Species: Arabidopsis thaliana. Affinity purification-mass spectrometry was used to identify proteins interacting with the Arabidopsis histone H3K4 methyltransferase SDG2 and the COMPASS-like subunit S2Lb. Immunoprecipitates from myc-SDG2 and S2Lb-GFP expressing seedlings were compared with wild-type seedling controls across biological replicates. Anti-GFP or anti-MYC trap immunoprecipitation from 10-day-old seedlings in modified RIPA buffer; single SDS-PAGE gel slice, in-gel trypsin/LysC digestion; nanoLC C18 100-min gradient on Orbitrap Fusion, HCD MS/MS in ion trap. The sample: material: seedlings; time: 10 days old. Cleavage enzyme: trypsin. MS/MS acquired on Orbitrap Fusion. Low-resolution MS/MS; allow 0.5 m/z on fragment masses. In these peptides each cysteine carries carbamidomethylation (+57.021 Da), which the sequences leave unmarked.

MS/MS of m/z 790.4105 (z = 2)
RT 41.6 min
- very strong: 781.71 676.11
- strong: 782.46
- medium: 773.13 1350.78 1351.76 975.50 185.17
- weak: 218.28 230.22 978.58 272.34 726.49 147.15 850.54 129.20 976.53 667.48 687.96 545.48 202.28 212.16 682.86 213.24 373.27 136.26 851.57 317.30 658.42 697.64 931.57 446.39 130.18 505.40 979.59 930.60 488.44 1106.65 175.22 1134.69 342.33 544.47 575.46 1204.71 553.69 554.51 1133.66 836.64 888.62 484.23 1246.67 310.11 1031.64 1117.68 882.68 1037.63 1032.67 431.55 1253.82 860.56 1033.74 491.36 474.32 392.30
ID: QTPFQQFKEEVAK
P(correct): 0.99
PTMs: none; Elemental formula: C72H110N18O22; Precursor mass error: +1.4 ppm; Measured neutral mass: 1578.806 Da
Fragment annotation:
  129.20 y1-H2O
  147.15 y1
  202.28 a2
  212.16 b2-H2O
  218.28 y2
  230.22 b2
  310.11 b3-NH3
  317.30 y3
  474.32 b4
  575.46 y5
  676.11 y11++
  726.49 y12++
  781.71 precursor-H2O++
  850.54 y7
  851.57 y7 M+1
  978.58 y8
  979.59 y8 M+1
  1117.68 b9-NH3
  1134.69 b9
  1246.67 b10-NH3
  1253.82 y10
  1350.78 y11
  1351.76 y11 M+1